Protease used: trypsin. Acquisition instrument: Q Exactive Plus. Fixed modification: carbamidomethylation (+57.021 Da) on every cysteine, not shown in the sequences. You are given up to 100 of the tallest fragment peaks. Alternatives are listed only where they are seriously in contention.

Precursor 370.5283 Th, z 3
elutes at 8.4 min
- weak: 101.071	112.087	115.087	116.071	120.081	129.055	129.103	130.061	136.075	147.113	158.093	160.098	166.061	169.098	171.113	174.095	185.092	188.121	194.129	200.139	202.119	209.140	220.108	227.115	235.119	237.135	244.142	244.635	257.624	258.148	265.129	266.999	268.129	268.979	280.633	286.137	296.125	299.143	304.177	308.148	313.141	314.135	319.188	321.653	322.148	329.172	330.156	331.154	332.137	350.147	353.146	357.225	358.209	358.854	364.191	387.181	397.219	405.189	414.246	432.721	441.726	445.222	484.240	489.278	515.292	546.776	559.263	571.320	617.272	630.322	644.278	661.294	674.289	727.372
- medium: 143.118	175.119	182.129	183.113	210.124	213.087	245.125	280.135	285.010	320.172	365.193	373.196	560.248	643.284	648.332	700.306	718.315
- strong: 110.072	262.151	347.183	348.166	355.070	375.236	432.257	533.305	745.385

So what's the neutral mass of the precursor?
1108.563 Da, obtained as 3 × (m/z − 1.00728).

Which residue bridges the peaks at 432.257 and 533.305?
Observed difference: 101.048. Matching residue: threonine (T). Residue mass: 101.048.

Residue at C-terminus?
Arginine, i.e. R.

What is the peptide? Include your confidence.
#1 QVHPDTGISR, almost certain, 99%

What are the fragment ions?
175.12 y1 +R | 262.15 y2 +S | 375.24 y3 +I | 188.12 y3++ | 432.26 y4 +G | 533.31 y5 +T | 648.33 y6 +D | 745.39 y7 +P | 373.20 y7++ | 441.73 y8++ +H | 365.19 b3 +QVH | 158.09 y1-NH3 | 244.14 y2-H2O | 245.13 y2-NH3 | 357.23 y3-H2O | 358.21 y3-NH3 | 414.25 y4-H2O | 515.29 y5-H2O | 258.15 y5-H2O++ | 630.32 y6-H2O | 727.37 y7-H2O | 364.19 y7-H2O++ | 432.72 y8-H2O++ | 210.12 b2-H2O | 347.18 b3-H2O | 348.17 b3-NH3 | 174.10 b3-H2O++ | 445.22 b4-NH3 | 559.26 b5-H2O | 560.25 b5-NH3 | 280.14 b5-H2O++ | 661.29 b6-NH3 | 331.15 b6-NH3++ | 718.32 b7-NH3 | 101.07 a1 | 200.14 a2 | 143.12 int GI-CO | 171.11 int GI | 185.09 int PD-CO | 209.14 int VH-CO | 213.09 int PD | 235.12 int HP | 237.14 int VH | 296.13 int PDT-H2O | 314.14 int PDT | 350.15 int HPD | 484.24 int PDTGI | 110.07 immonium H | 112.09 immonium R-NH3

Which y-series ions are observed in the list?
y1, y2, y3, y4, y5, y6, y7 and y8.